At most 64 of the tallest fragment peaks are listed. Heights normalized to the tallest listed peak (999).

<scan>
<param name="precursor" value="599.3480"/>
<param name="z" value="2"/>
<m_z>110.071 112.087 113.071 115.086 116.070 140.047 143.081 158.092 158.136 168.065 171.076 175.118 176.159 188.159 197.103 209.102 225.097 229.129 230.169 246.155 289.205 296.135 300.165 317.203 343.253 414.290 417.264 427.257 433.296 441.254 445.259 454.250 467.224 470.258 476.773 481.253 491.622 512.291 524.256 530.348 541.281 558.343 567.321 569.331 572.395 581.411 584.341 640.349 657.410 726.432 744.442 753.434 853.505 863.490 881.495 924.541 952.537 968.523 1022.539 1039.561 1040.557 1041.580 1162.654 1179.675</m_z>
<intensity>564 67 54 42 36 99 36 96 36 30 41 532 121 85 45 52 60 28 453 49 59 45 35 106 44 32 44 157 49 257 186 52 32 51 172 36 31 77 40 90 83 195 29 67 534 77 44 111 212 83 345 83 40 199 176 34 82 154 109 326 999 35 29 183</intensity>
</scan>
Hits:
* (tmt)-SQIVSHAAR, very high, 99%
PTMs: a TMT 6/10/11-plex tag on the N-terminus
Chemical formula: C48[13C]4H89N16[15N]O15
Mass error: -1.2 ppm
Share of listed intensity explained: 58%
Bond coverage: 8 of 8
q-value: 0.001
Organism: Nematostella vectensis
Observed mass: 1196.681 Da
Order not fixed by the main ion series: none
Marked peaks: 110.07 [Imm-H], 112.09 [Imm-R-NH3], 115.09 [internal AA-CO], 143.08 [internal AA], 158.09 [y1-NH3+], 175.12 [y1+], 197.10 [internal SH-CO], 209.10 [internal HA], 225.10 [internal SH], 229.13 [y2-NH3+], 230.17 [tag ion], 246.16 [y2+], 289.21 [a1+], 296.14 [internal SHA], 300.17 [y3-NH3+], 317.20 [b1+], 417.26 [a2+], 441.25 [b6++], 445.26 [b2+], 454.25 [y4+], 476.77 [b7++], 512.29 [b8++], 524.26 [y5-NH3+], 530.35 [a3+], 541.28 [y5+], 558.34 [b3+], 640.35 [y6+], 657.41 [b4+], 726.43 [b5-H2O+], 744.44 [b5+], 753.43 [y7+], 853.51 [a6+], 863.49 [b6-H2O+], 881.50 [b6+], 924.54 [a7+], 952.54 [b7+]

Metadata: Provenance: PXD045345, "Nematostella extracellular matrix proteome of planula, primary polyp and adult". Organism of origin: Nematostella vectensis. Sample conditions: material: decellularized mesoglea (extracellular matrix). For digestion, trypsin was used. The instrument in this experiment was Q Exactive.